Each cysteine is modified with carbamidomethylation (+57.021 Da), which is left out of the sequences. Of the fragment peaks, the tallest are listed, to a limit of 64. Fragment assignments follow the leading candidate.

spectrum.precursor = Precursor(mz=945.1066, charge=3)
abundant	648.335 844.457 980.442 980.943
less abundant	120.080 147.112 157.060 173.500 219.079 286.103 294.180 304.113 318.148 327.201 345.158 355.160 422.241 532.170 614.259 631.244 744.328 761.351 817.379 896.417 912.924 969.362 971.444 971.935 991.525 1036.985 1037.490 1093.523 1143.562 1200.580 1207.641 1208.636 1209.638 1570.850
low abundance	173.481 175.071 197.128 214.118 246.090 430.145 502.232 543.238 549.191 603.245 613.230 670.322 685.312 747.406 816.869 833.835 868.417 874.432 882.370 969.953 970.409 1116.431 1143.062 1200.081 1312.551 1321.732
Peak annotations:
- 147.112: y1 +K
- 294.180: y2 +F
- 422.241: y3 +Q
- 648.335: y5 +PE
- 747.406: y6 +V
- 844.457: y7 +P
- 991.525: y8 +F
- 816.869: y14 2+
- 980.442: y17 2+ +PTE
- 1036.985: y18 2+ +I
- 1093.523: y19 2+ +L
- 1143.062: y20 2+ +V
- 1200.081: y21 2+ +N
- 175.071: b2 +SS
- 304.113: b3 +E
- 549.191: b5 +MN
- 761.351: b7 +VL
- 874.432: b8 +I
- 971.444: y17-H2O 2+
- 971.935: y17-NH3 2+
- 157.060: b2-H2O
- 286.103: b3-H2O
- 532.170: b5-NH3
- 631.244: b6-NH3
- 744.328: b7-NH3
- 197.128: int. PV
- 214.118: int. NV
- 246.090: int. MN
- 327.201: int. NVL
- 345.158: int. MNV
- 355.160: int. PEQ
- 502.232: int. PEQF
- 120.080: Imm-F
- 980.943: y17 2+ 13C
- 1037.490: y18 2+ 13C
- 1143.562: y20 2+ 13C
- 1200.580: y21 2+ 13C
Peptide call: SSEMNVLIPTEGGDFNEFPVPEQFK + a sodium ion in place of a proton (+21.982 Da) (site open)
ID confidence: fairly confident
From protein: Adenylyl cyclase-associated protein 1 (Cap1, P40124)
Measured neutral mass: 2832.298 Da

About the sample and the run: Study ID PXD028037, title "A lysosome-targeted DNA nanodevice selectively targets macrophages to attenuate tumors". The analysed material came from Mus musculus. Proteins were digested with trypsin. Fragment spectra were generated by HCD and measured on Orbitrap Fusion Lumos.